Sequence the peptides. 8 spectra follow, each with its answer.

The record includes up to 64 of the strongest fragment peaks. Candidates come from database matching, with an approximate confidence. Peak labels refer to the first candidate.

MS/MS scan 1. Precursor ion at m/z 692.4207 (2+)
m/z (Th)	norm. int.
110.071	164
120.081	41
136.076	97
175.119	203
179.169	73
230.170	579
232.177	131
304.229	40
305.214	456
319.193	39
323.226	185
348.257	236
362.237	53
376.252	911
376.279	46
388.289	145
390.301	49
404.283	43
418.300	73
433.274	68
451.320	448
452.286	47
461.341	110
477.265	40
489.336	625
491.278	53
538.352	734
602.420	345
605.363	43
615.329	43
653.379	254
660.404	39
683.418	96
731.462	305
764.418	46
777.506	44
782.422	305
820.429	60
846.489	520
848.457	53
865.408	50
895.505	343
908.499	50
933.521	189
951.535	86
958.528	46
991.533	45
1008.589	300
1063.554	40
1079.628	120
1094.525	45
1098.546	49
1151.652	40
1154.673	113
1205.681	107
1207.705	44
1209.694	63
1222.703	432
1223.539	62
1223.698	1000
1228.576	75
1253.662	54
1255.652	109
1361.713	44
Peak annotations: {"whole tag": 305.214, "a1": 348.257, "b1": 376.252, "y1": 451.320, "a2": 461.341, "b2": 489.336, "y2": 538.352, "b3": 602.420, "y3": 653.379, "precursor-H2O++": 683.418, "b4": 731.462, "y4-H2O": 764.418, "y4": 782.422, "b5": 846.489, "y5": 895.505, "b6": 933.521, "y6": 1008.589}
Assignment: (tmtpro)-AILEDSK(tmtpro)
Estimated probability: 85%
Other candidates: (tmtpro)-ALIEDSK(tmtpro) [15%]
Leucine and isoleucine cannot be told apart here.

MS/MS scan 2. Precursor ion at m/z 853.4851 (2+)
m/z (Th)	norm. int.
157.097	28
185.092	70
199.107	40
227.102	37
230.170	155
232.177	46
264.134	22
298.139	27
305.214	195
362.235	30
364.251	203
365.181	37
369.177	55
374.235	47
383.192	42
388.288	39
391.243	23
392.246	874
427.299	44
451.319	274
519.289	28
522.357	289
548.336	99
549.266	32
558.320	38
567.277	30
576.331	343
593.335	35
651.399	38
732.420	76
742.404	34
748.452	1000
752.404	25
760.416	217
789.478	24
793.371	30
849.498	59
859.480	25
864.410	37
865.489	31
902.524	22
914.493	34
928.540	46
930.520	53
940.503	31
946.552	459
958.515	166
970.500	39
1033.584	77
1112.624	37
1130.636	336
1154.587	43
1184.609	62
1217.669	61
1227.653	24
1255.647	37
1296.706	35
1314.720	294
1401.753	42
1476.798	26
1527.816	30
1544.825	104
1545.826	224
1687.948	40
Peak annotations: {"internal PS-CO": 157.097, "internal PS": 185.092, "internal PT": 199.107, "internal PE": 227.102, "internal PEA": 298.139, "whole tag": 305.214, "a1": 364.251, "internal PSPS": 369.177, "internal PSPT": 383.192, "b1": 392.246, "y1": 451.319, "y2": 522.357, "a3": 548.336, "b3-H2O": 558.320, "internal PSPSPT": 567.277, "b3": 576.331, "y3": 651.399, "a5": 732.420, "b5-H2O": 742.404, "y4": 748.452, "b5": 760.416, "y5": 849.498, "y6-H2O": 928.540, "a7": 930.520, "b7-H2O": 940.503, "y6": 946.552, "b7": 958.515, "y7": 1033.584, "y8-H2O": 1112.624, "y8": 1130.636, "b9": 1184.609, "y9": 1217.669, "a10": 1227.653, "b10": 1255.647, "y10-H2O": 1296.706, "y10": 1314.720}
Assignment: (tmtpro)-SPSPSPTPEAK(tmtpro)
Estimated probability: 99%

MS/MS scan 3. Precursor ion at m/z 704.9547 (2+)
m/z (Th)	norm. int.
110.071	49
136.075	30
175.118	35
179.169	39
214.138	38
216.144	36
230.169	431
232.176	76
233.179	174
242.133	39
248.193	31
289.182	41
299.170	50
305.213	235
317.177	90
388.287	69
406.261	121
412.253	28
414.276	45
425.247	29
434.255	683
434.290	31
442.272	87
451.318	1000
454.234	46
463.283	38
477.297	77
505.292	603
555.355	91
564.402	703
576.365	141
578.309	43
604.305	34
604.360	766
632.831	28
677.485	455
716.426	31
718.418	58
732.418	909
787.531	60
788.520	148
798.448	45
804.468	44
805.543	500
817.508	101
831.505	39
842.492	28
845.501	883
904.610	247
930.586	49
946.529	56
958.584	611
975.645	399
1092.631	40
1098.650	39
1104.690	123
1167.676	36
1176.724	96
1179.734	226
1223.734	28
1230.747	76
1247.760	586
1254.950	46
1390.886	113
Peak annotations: {"internal AVQ": 299.170, "whole tag": 305.213, "a1": 406.261, "internal AVQL": 412.253, "b1": 434.255, "y1-NH3": 434.290, "y1": 451.318, "a2": 477.297, "b2": 505.292, "y2": 564.402, "a3": 576.365, "b3": 604.360, "y3": 677.485, "b4": 732.418, "y4-H2O": 787.531, "y4-NH3": 788.520, "y4": 805.543, "a5": 817.508, "b5": 845.501, "y5": 904.610, "a6": 930.586, "b6": 958.584, "y6": 975.645}
Assignment: (tmtpro)-EAVQLLK(tmtpro)
Estimated probability: 99%

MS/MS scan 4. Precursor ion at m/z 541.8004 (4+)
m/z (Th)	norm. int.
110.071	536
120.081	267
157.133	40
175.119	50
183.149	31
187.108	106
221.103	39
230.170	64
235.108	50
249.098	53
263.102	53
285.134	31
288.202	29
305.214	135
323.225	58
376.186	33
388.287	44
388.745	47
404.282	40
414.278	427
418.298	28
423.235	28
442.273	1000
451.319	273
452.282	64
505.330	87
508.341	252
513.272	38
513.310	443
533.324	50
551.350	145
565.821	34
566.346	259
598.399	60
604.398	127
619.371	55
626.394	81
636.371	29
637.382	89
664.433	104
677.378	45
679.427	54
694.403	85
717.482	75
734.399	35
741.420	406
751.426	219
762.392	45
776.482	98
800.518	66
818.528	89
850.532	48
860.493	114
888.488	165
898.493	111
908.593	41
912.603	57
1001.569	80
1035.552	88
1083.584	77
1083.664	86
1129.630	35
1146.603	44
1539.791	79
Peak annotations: {"Imm-H": 110.071, "Imm-F": 120.081, "internal DF-CO": 235.108, "internal DF": 263.102, "internal HF": 285.134, "whole tag": 305.214, "internal LDF": 376.186, "a1": 414.278, "b1": 442.273, "y1": 451.319, "y2": 508.341, "b2": 513.310, "a3": 598.399, "y3-H2O": 619.371, "b3": 626.394, "y3": 637.382, "y4-NH3": 734.399, "b4": 741.420, "y4": 751.426, "a5": 860.493, "b5": 888.488, "y5": 898.493, "b6": 1001.569, "y6": 1035.552, "b7": 1129.630}
Assignment: (tmtpro)-HALDFIQHFNEGK(tmtpro)
Estimated probability: 99%

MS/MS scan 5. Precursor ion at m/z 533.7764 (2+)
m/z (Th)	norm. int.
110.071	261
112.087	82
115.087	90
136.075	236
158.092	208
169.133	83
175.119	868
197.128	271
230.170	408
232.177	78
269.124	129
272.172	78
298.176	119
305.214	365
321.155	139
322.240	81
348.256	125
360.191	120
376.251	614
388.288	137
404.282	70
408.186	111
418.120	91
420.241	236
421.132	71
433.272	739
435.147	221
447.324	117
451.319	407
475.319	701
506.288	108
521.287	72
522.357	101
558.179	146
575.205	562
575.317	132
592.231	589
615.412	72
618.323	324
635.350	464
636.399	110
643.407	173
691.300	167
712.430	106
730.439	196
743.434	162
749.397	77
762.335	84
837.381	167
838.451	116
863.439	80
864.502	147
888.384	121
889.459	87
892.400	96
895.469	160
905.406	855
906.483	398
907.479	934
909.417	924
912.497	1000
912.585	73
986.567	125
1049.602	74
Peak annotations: {"Imm-R-NH3": 112.087, "y1-NH3": 158.092, "y1": 175.119, "internal PGGG": 269.124, "whole tag": 305.214, "a1": 348.256, "b1": 376.251, "internal PGGGC[+45.9877]": 418.120, "y4-NH3": 421.132, "a2": 447.324, "b2": 475.319, "y6-NH3": 575.205, "y6": 592.231, "y7": 691.300, "b6": 743.434}
Assignment: [+304.2071]-AVPGGGC[+45.9877]R
Estimated probability: 90%

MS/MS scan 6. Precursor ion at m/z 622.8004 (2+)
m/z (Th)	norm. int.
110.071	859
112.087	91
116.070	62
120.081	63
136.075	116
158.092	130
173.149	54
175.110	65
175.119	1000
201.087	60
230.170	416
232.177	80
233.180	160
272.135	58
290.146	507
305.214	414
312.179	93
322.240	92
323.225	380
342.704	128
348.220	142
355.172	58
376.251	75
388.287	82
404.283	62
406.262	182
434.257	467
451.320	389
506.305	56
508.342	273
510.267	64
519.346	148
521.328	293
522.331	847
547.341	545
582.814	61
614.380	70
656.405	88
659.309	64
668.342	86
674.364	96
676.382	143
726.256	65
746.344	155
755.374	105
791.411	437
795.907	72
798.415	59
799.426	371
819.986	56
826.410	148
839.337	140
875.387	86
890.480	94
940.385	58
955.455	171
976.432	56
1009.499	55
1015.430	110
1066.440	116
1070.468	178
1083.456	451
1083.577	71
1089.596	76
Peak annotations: {"Imm-R-NH3": 112.087, "y1-NH3": 158.092, "y1": 175.119, "y2-H2O": 272.135, "y2": 290.146, "whole tag": 305.214, "b1": 406.262, "b2": 519.346, "b3": 668.342, "y6": 726.256, "b4": 755.374, "a5": 798.415, "b5": 826.410, "y7": 839.337, "b6": 955.455}
Assignment: [+304.2071]-TLC[+45.9877]SAEDR
Estimated probability: 90%

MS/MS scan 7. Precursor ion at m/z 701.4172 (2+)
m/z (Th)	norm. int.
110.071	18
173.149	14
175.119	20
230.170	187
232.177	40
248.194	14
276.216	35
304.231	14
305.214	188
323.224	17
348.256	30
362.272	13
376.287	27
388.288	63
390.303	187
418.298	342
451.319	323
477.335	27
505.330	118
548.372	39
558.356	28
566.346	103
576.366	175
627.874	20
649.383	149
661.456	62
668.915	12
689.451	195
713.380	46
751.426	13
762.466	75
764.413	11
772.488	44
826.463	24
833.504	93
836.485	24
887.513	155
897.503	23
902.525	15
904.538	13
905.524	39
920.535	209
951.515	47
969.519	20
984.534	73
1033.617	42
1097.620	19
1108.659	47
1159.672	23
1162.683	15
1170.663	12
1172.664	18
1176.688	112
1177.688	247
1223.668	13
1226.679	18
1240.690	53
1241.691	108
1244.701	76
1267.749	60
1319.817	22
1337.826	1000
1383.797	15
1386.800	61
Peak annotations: {"whole tag": 305.214, "a1": 390.303, "b1": 418.298, "y1": 451.319, "a2": 477.335, "b2": 505.330, "a3": 548.372, "b3-H2O": 558.356, "y2": 566.346, "b3": 576.366, "y3-CH4SO": 649.383, "a4": 661.456, "b4": 689.451, "y3": 713.380, "y4-CH4SO": 762.466, "b5-CH4SO": 772.488, "y4": 826.463, "y5-CH4SO": 833.504, "b5": 836.485, "b6-CH4SO": 887.513, "y5": 897.503, "y6-CH4SO": 920.535, "b6": 951.515, "y6": 984.534}
Assignment: (tmtpro)-ISALM(ox)DK(tmtpro)
Estimated probability: 99%

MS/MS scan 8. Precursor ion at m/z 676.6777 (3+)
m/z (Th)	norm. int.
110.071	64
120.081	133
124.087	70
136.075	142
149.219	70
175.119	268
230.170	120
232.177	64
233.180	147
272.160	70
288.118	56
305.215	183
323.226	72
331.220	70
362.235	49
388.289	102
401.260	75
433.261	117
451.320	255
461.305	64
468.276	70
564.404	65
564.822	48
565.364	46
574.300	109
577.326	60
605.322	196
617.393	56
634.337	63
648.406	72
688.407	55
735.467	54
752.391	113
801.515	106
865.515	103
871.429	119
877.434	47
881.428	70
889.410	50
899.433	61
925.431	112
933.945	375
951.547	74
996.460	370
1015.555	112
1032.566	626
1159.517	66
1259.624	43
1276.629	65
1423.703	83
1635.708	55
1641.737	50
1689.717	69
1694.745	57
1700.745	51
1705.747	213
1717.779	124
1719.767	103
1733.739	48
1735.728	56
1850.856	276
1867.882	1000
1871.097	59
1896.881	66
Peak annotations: {"Imm-F": 120.081, "Imm-Y": 136.075, "y1": 175.119, "whole tag": 305.215, "b1": 362.235, "y6++": 574.300, "a3": 577.326, "b3": 605.322, "b4": 752.391, "b5": 881.428, "b6": 996.460, "y5": 1032.566, "b7": 1159.517, "y7": 1276.629, "y8": 1423.703}
Assignment: [+304.2071]-GNEFEDYC[+45.9877]LK[+304.2071]R
Estimated probability: 90%

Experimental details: Origin (species): Mus musculus. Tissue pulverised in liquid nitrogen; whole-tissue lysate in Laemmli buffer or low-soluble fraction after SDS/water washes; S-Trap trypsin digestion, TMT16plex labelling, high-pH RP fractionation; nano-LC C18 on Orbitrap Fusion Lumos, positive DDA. Cleaved with trypsin. Which instrument? Orbitrap Fusion Lumos.